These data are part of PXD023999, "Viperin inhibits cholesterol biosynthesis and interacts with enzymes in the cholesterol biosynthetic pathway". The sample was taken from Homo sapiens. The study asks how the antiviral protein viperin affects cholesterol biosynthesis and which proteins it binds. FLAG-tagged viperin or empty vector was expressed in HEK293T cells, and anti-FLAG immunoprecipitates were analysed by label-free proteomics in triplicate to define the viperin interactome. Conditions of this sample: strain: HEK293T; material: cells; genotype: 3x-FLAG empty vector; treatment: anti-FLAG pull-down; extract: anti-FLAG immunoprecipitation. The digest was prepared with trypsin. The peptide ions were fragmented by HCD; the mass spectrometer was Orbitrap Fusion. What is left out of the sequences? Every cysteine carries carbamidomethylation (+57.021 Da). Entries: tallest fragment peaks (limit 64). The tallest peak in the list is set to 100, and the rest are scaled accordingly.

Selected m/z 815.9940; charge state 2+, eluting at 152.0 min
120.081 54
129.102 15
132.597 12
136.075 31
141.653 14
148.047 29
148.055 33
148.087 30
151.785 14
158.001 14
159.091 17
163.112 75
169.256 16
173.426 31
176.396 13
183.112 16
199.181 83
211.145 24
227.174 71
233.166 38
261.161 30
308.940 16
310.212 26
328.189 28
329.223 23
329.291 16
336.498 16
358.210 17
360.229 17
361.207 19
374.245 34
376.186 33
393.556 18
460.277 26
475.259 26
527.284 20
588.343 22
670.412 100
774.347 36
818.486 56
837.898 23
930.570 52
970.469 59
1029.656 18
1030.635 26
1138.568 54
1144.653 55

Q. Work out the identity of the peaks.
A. 361.207 -> y3, 460.277 -> y4, 670.412 -> y6, 930.570 -> y8, 1144.653 -> y10, 227.174 -> b2, 374.245 -> b3, 129.102 -> y1-H2O, 199.181 -> a2, 310.212 -> int. PLV, 328.189 -> int. LDV, 358.210 -> int. LFP, 360.229 -> int. VLF, 376.186 -> int. FLD, 120.081 -> immonium F

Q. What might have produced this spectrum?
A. ILFLDVLFPLVVDK (prob. 99%)

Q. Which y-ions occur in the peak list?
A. y3, y4, y6, y8 and y10.

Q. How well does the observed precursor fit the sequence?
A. The calculated m/z equals 815.9946; accordingly, the error equals -0.7 ppm.

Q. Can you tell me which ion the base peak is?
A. m/z 670.412 is y6: the last 6 residues (PLVVDK), charge 1+.

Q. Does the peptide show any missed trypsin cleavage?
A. No.